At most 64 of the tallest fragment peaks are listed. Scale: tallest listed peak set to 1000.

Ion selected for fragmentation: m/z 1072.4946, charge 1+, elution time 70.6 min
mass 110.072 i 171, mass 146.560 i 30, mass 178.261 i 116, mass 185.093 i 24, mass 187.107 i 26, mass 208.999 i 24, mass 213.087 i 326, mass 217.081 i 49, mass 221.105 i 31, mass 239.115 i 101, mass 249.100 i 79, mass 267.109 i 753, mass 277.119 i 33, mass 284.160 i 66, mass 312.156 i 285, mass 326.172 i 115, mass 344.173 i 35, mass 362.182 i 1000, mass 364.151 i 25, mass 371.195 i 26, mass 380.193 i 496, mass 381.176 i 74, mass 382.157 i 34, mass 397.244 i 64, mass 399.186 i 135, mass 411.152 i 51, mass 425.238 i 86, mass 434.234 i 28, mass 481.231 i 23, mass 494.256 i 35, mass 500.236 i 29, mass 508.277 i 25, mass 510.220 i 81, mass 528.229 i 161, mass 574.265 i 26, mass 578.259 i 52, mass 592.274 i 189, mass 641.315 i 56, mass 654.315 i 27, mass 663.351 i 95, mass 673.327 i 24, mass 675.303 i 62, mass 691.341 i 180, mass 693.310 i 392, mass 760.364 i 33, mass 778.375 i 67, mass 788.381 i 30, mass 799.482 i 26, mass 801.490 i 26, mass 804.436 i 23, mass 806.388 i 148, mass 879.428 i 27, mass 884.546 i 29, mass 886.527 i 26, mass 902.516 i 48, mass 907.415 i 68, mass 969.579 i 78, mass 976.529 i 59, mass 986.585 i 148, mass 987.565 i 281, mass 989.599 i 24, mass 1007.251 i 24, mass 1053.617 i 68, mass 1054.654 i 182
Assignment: HELPDVSEF
Probability: 99%
Also possible: none
Chemical formula: C48H69N11O17
Monoisotopic mass: 1071.4873 Da
Cleavages seen: 6 of 8
Taxon: Homo sapiens
Neutral mass: 1071.487 Da
Order not fixed by the main ion series: H1-E2, P4-D5
Peak labels:
110.072,imm. H
239.115,a2
267.109,b2
277.119,y2-H2O
312.156,internal PDV
326.172,internal LPD
364.151,y3-H2O
380.193,b3
382.157,y3
399.186,internal PDVS
425.238,internal LPDV
481.231,y4
528.229,internal PDVSE
574.265,b5-H2O
592.274,b5
663.351,a6
673.327,b6-H2O
675.303,y6-H2O
691.341,b6
693.310,y6
760.364,b7-H2O
778.375,b7
788.381,y7-H2O
806.388,y7
907.415,b8

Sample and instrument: Organism: Homo sapiens. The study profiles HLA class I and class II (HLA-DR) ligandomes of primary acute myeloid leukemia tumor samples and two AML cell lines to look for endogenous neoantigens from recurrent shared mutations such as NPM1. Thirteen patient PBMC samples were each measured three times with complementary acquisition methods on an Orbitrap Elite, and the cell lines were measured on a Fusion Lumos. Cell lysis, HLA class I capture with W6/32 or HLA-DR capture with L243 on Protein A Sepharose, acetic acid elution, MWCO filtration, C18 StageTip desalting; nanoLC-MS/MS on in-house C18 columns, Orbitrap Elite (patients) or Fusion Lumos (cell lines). The sample: clinical group: acute myeloid leukemia; extract: HLA-bound peptides (immunoprecipitation). Sample preparation did not include digestion with a protease. Precursors were fragmented using HCD.